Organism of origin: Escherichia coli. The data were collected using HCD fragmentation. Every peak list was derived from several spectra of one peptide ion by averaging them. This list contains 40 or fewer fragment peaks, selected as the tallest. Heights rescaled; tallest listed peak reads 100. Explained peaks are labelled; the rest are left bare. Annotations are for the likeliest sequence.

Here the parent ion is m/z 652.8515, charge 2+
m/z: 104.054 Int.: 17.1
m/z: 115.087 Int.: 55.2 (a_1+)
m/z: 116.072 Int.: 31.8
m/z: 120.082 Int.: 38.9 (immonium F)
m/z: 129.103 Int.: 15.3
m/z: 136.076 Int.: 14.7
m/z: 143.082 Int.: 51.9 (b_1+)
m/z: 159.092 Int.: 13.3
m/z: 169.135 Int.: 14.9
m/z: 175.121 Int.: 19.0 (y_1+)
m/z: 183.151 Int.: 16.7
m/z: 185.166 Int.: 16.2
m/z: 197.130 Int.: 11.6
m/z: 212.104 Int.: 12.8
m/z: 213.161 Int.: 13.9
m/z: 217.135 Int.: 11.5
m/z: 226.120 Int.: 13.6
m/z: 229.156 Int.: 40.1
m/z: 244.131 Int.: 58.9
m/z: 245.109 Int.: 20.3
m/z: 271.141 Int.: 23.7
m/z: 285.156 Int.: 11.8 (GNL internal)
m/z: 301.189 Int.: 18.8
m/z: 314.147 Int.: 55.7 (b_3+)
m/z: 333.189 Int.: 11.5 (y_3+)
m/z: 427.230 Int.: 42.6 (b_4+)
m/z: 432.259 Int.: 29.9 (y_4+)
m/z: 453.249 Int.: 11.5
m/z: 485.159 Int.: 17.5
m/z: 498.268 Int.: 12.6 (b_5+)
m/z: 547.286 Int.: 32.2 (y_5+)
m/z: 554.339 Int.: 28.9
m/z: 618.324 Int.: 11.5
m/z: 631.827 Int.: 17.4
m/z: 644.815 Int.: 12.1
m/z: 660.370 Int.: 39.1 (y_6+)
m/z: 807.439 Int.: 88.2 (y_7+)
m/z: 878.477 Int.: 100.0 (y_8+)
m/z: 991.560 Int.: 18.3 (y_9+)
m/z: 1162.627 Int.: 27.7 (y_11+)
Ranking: {"[+43.0058]-VGNLAFLDVTGR": "99%"}
Chemical formula: C57H93N17O18
Intensity explained: 58%
Bonds covered: 9 of 11
Protein match: DNA-binding transcriptional dual regulator CRP (crp, P0ACJ8)
Location: 132-143
Taxon: Escherichia coli
Stretches of unproven order: G2-N3, T10-G11